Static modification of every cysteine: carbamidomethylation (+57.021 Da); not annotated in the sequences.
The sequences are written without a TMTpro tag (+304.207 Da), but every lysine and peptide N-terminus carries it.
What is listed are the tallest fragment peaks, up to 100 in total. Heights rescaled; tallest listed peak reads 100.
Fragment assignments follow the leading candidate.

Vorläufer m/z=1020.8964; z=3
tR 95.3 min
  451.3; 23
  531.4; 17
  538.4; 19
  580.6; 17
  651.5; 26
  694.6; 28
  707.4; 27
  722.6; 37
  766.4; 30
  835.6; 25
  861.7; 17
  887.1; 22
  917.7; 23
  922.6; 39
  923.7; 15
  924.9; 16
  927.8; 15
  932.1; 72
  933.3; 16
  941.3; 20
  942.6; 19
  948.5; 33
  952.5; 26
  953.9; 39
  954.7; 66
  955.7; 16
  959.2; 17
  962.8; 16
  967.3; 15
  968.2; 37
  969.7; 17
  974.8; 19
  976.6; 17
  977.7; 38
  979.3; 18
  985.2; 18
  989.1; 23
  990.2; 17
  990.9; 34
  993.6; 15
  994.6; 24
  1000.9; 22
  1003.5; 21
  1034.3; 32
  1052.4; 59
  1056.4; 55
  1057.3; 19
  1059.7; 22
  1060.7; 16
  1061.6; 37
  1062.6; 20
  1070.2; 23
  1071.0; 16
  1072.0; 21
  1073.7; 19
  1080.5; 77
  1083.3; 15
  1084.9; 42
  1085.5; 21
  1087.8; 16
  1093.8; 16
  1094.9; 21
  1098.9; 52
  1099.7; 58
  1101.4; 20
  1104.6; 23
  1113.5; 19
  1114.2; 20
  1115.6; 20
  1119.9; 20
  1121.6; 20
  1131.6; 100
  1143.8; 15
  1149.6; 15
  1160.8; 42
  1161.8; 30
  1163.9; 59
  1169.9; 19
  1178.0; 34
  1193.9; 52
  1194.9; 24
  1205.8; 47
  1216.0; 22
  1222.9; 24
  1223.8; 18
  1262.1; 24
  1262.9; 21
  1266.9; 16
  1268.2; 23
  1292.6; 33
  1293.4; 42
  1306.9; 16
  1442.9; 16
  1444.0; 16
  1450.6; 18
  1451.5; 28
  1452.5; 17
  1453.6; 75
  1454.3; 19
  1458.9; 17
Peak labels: 451.3 y1, 538.4 y2, 651.5 y3, 707.4 b4, 722.6 y4, 835.6 y5, 887.1 y13²⁺, 922.6 y6, 923.7 y6 M+1, 948.5 b6, 1059.7 y7, 1060.7 y7 M+1, 1061.6 b7, 1062.6 b7 M+1, 1070.2 b16²⁺, 1113.5 b17²⁺, 1160.8 b8, 1161.8 b8 M+1, 1178.0 y18²⁺, 1205.8 b19²⁺, 1222.9 y8, 1223.8 y8 M+1, 1442.9 y10, 1444.0 y10 M+1, 1458.9 b11
Assignment: SLSDIQIVQVACGYYHSLALSK
Match probability: 0.99
PTMs: only the fixed ones
Molecular formula: C125[13C]14H224N30[15N]4O40S
Theoretical neutral mass: 3059.6611 Da
Error: +2.1 ppm
Share of listed intensity explained: 24%
Cleavages seen: 15 of 21
Observed mass: 3059.667 Da

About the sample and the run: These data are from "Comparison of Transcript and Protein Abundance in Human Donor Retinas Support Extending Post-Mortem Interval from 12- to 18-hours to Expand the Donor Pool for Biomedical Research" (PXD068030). The sample under study is from Homo sapiens. The sample: material: retina (macular punch inferior to fovea); mixed in multiplex: post-mortem interval 12 h and 18 h, 7 donors; fraction: high pH fraction 40% acetonitrile. Enzyme used for proteolysis: trypsin. The instrument in this experiment was Orbitrap Eclipse; ions were fragmented by CID. Fragments were measured at unit resolution, so match them within 0.5 m/z.